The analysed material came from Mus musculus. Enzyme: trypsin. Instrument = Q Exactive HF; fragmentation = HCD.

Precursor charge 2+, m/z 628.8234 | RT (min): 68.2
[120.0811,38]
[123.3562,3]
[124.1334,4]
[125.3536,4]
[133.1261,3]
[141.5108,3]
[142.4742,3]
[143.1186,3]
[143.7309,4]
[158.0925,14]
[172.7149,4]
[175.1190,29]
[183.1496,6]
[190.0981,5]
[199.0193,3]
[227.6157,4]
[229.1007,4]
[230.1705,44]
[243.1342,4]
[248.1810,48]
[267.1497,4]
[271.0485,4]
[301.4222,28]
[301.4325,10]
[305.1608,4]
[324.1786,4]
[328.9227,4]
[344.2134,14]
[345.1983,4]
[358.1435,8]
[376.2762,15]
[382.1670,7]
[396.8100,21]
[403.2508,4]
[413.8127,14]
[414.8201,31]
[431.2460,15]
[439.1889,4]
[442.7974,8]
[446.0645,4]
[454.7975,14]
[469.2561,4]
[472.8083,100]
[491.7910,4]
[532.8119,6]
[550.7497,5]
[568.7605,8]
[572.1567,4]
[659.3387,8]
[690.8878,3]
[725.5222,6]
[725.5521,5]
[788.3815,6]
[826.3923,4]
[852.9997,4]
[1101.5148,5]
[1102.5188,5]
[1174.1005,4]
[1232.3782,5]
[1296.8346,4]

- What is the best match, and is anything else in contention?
  [TMT6plex]-NSPMEFFR
Posterior probability: 0.90

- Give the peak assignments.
  230.1705 = whole tag; 120.0811 = immonium F; 175.1190 = y1; 431.2460 = b2; 344.2134 = b1; 158.0925 = y1-NH3; 358.1435 = PME internal; 659.3387 = b4; 788.3815 = b5; 826.3923 = y6; 469.2561 = y3; 305.1608 = y2-NH3; 403.2508 = a2

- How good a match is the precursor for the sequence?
  Theoretical m/z = 628.8184, thus error = +8.0 ppm.

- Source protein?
  Ribosomal protein S6 kinase delta-1 (Rps6kc1, Q8BLK9), residues 589 to 596.

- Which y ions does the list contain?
  y1, y3 and y6.

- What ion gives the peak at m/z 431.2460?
  That's b2 at m/z 431.2460, in other words the first 2 residues (NS), charge 1+.